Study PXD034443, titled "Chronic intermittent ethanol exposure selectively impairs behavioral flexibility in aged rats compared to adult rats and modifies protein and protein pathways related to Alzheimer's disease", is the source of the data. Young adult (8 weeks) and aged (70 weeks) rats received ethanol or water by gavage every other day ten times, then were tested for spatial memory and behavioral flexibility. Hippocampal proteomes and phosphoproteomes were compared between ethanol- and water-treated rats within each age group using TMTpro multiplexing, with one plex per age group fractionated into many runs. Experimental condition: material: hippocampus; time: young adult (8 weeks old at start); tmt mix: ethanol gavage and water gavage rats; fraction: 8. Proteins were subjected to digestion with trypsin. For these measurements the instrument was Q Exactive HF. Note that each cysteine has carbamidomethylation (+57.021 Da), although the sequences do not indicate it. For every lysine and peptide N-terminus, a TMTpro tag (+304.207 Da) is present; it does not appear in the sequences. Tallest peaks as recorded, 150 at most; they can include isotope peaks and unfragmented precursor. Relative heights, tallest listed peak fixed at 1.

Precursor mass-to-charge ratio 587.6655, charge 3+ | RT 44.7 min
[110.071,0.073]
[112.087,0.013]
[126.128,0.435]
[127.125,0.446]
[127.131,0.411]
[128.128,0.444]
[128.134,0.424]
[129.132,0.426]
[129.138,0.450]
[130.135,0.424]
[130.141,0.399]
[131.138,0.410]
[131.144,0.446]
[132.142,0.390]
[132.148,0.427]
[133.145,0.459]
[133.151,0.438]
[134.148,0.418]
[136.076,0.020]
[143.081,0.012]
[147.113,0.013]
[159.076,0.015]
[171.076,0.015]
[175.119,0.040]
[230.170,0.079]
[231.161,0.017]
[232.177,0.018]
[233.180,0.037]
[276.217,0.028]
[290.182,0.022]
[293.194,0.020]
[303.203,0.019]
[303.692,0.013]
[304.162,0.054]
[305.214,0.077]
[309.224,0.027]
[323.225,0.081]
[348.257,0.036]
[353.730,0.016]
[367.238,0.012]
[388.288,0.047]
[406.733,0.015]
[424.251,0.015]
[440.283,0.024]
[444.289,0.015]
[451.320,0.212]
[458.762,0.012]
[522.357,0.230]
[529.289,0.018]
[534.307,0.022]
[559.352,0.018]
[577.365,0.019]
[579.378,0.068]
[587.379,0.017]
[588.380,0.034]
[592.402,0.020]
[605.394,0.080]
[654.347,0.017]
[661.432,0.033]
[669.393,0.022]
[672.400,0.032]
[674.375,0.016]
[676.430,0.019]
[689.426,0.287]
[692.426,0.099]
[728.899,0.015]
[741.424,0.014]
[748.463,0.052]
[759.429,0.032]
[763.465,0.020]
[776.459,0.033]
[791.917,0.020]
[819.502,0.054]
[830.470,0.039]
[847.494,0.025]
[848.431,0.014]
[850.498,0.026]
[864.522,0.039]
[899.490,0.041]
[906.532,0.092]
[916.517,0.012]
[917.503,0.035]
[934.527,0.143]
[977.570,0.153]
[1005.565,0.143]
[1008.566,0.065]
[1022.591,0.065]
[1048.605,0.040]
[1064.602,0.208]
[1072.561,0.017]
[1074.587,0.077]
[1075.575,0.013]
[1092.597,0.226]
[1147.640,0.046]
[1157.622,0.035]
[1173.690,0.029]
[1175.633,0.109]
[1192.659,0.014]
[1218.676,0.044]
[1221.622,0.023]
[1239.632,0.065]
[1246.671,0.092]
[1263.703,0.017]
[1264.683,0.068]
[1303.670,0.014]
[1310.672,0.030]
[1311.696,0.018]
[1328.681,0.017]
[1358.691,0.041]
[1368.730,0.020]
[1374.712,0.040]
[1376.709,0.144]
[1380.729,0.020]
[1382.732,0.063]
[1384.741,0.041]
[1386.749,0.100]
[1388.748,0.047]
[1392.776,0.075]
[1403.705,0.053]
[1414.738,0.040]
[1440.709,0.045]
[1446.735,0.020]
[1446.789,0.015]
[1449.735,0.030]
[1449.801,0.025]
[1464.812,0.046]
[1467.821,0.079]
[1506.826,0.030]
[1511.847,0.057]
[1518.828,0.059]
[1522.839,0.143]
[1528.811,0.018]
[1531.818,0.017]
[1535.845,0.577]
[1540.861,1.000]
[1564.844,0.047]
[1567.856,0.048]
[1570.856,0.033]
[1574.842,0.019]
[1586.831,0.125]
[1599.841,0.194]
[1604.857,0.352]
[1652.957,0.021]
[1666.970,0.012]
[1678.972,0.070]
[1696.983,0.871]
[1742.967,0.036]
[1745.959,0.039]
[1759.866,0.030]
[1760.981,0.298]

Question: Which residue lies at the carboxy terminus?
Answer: Lysine, K.

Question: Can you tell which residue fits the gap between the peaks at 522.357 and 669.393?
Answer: Observed 147.036, residue mass 147.035, matched to methionine (M) with oxidation.

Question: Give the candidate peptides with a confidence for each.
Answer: RLDSASASM(+15.99)AK, confident, 99%

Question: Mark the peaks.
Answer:
112.087 → imm R-NH3
126.128 → tag reporter
127.125 → tag reporter
127.131 → tag reporter
128.128 → tag reporter
128.134 → tag reporter
129.132 → tag reporter
129.138 → tag reporter
130.135 → tag reporter
130.141 → tag reporter
131.138 → tag reporter
131.144 → tag reporter
132.142 → tag reporter
132.148 → tag reporter
133.145 → tag reporter
133.151 → tag reporter
134.148 → tag reporter
231.161 → b1++
305.214 → whole tag
424.251 → b5++
451.320 → y1
458.762 → b6-H2O++
522.357 → y2
605.394 → y3-CH4SO
661.432 → a3
669.393 → y3
672.400 → b3-NH3
689.426 → b3
692.426 → y4-CH4SO
748.463 → a4
759.429 → b4-NH3
763.465 → y5-CH4SO
776.459 → b4
819.502 → a5
830.470 → b5-NH3
847.494 → b5
850.498 → y6-CH4SO
906.532 → a6
916.517 → b6-H2O
917.503 → b6-NH3
934.527 → b6
977.570 → a7
1005.565 → b7
1008.566 → y8-CH4SO
1064.602 → a8
1072.561 → y8
1074.587 → b8-H2O
1075.575 → b8-NH3
1092.597 → b8
1175.633 → b9-CH4SO
1221.622 → b9-H2O
1239.632 → b9
1246.671 → b10-CH4SO
1310.672 → b10
1760.981 → parent

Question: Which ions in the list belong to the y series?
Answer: y1, y2, y3 and y8.